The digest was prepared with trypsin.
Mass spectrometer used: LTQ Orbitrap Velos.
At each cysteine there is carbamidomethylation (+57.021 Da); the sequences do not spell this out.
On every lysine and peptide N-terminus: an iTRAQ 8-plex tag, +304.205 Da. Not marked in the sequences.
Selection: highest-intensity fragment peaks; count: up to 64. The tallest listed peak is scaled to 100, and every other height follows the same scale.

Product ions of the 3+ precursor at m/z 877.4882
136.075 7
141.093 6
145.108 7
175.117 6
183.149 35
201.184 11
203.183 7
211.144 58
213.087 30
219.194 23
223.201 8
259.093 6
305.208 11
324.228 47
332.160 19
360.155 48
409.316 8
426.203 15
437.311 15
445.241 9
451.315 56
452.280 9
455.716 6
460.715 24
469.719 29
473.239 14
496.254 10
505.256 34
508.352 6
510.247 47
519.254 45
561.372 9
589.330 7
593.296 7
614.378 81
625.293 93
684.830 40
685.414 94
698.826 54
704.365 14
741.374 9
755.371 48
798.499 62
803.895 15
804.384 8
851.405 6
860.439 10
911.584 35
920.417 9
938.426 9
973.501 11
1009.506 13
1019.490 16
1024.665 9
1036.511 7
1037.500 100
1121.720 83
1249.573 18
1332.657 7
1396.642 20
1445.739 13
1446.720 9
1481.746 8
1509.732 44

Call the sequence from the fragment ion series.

In neutral form, the 3+ precursor at m/z 877.4882 has a mass of 2629.443 Da.

Beginning at water plus a proton (19.018), read the y ions from the C-terminus:
y1 451.315: +432.297 = K(+304.21)
y2 614.378: +163.063 = Y
y3 685.414: +71.036 = A
y4 798.499: +113.085 = L/I
y5 911.584: +113.085 = L/I
y6 1024.665: +113.081 = L/I
y7 1121.720: +97.055 = P
How far from the last y ion to MH+? 1508.73 = a gap, not read here

From the N-terminus, the b series, with one proton (1.007) as its origin:
b1 452.280: +451.273 = F with the terminal +304.21
b3 704.365: +252.085 = possibly D + H
b4 851.405: +147.040 = M(+15.99)
b5 938.426: +87.021 = S
b6 1037.500: +99.074 = V
b8 1249.573: +212.073 = possibly D + P
b9 1396.642: +147.069 = F
b10 1509.732: +113.090 = L/I

Reading, N- to C-terminus: F[252.085 Da]M[Oxidation]SV[212.073 Da]FLPLLLAYK (unresolved stretches are given as masses). L stands for leucine or isoleucine, which have the same mass.

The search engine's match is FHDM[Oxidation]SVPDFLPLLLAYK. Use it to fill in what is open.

HD weighs 252.086, for the gap of 252.085.
PD weighs 212.080, for the gap of 212.073.
Its calculated mass is 2629.444 Da, and the precursor gives 2629.443.

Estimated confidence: 99%
What each peak is:
b6 1037.500
y3 685.414
b8^2 625.293
y7 1121.720
y2 614.378
y4 798.499
int LP 211.144
y1 451.315
b9^2 698.826
int PDF 360.155
b10^2 755.371
b6-H2O^2 510.247
int LPL 324.228
b6^2 519.254
b10 1509.732
int LP-CO 183.149
y5 911.584
int PD 213.087
b5^2 469.719
b5-H2O^2 460.715
b9 1396.642
b8 1249.573
b6-H2O 1019.490
b11^2 803.895
int LPLL 437.311
b4^2 426.203
b3 704.365
int PDFL 473.239
a6 1009.506
b10-CH4SO 1445.739
b6-CH4SO 973.501
b12^2 860.439
b5 938.426
b1 452.280
y6 1024.665
b5-H2O 920.417
b9-CH4SO 1332.657
Y immonium 136.075
b4 851.405